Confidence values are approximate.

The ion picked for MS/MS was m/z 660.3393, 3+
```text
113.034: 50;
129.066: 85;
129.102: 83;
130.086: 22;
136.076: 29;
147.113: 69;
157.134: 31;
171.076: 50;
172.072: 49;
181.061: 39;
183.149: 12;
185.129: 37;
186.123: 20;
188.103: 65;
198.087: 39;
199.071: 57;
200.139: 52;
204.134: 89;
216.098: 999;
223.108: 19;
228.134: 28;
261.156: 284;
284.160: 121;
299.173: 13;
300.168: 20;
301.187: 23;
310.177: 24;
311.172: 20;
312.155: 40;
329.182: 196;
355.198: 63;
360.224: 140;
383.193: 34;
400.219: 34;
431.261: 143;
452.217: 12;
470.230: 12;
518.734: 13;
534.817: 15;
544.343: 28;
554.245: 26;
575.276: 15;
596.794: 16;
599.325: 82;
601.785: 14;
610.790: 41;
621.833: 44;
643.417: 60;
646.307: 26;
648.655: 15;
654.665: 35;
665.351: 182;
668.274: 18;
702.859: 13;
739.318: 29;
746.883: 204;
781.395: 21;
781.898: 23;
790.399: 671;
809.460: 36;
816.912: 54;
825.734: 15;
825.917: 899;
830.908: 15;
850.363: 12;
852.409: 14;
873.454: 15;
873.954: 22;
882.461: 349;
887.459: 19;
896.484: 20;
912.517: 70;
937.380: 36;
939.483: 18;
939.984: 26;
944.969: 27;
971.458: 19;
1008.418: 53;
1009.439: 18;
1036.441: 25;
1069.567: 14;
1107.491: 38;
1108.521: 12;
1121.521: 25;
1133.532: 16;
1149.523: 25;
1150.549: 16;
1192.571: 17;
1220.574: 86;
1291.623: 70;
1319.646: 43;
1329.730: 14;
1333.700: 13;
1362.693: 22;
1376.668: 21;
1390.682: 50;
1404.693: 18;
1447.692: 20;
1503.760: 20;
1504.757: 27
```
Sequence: TNIASYSC[Propionamide]RPGDVIAVGGK, 90%
Elemental formula: C84H139N25O28S; Theoretical neutral mass: 1977.9942 Da; Matched intensity: 75%; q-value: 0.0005; Protein's organism: Akkermansia muciniphila
Annotation: 147.113 -> y_1, 204.134 -> y_2, 261.156 -> y_3, 360.224 -> y_4, 431.261 -> y_5, 544.343 -> y_6, 643.417 -> y_7, 912.517 -> y_10, 534.817 -> y_11(2+), 621.833 -> y_12(2+), 665.351 -> y_13(2+), 746.883 -> y_14(2+), 790.399 -> y_15(2+), 825.917 -> y_16(2+), 882.461 -> y_17(2+), 939.483 -> y_18(2+), 216.098 -> b_2, 329.182 -> b_3, 400.219 -> b_4, 129.102 -> y_1-H2O, 130.086 -> y_1-NH3, 186.123 -> y_2-H2O, 781.395 -> y_15-H2O(2+), 816.912 -> y_16-H2O(2+), 873.454 -> y_17-H2O(2+), 873.954 -> y_17-NH3(2+), 198.087 -> b_2-H2O, 199.071 -> b_2-NH3, 311.172 -> b_3-H2O, 312.155 -> b_3-NH3, 383.193 -> b_4-NH3, 188.103 -> a_2, 301.187 -> a_3, 654.665 -> p-NH3(3+), 157.134 -> internal IA-CO, 185.129 -> internal IA, 200.139 -> internal NI-CO, 228.134 -> internal NI, 299.173 -> internal NIA, 136.076 -> Y immonium, 781.898 -> y_15-H2O(2+) M+1, 939.984 -> y_18(2+) M+1

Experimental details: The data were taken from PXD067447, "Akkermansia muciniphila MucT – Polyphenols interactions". The material is from Akkermansia muciniphila ATCC BAA-835. Sample conditions: strain: MucT (ATCC BAA-835); material: cells; medium: basal medium; treatment: vehicle control; time: 21 h. Digestion was done with trypsin. The measurements used Orbitrap Exploris 480 as the mass spectrometer and HCD for fragmentation.